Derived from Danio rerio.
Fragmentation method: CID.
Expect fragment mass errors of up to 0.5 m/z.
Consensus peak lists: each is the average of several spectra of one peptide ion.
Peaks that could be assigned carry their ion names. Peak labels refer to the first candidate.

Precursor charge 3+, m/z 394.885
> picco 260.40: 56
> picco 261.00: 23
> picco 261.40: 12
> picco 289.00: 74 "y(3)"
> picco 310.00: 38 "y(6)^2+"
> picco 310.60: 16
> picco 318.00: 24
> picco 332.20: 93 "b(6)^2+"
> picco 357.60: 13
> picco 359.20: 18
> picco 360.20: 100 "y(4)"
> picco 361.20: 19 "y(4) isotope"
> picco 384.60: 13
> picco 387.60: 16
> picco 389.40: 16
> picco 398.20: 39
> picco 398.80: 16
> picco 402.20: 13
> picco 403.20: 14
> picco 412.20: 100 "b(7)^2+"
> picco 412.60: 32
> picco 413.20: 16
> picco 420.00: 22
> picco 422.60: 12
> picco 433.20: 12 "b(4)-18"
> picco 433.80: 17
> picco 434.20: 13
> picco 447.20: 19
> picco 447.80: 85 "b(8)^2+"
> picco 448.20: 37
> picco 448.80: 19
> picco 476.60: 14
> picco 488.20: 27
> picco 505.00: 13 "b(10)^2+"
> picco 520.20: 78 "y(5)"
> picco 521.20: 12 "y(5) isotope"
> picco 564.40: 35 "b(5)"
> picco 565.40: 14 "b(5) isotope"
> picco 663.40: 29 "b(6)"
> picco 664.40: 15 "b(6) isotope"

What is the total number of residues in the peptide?
11 residues.

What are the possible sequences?
THVLLVC(cam)AGGR
Match probability: 0.99

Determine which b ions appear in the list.
b5, b6, b7, b8 and b10.